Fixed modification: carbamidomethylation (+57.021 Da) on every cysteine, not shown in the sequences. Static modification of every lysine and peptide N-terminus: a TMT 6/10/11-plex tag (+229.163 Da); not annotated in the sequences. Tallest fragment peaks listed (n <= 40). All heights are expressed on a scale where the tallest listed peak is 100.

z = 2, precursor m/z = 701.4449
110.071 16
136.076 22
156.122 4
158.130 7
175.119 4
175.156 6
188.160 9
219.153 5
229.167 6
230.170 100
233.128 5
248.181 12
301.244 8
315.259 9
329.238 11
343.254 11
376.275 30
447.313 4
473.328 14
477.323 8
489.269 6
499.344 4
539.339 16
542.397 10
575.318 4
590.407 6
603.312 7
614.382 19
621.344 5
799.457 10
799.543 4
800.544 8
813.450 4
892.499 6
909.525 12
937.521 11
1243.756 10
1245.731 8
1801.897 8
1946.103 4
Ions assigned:
230.17	intact tag
376.28	y1
343.25	b1
315.26	a1
447.31	y2
499.34	b3
Best candidate: LGVTNLQAK
Probability: 0.55

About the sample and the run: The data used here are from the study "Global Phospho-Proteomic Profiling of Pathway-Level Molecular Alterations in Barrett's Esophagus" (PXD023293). This one is from Homo sapiens. Experimental condition: material: esophageal biopsy; multiplexed: Barrett's esophagus, paired adjacent normal and non-Barrett's control biopsies. The digesting enzyme was trypsin. The experiment used Q Exactive HF-X as its mass spectrometer. Processing: isotope clusters collapsed and converted to charge 1; other peaks left as measured.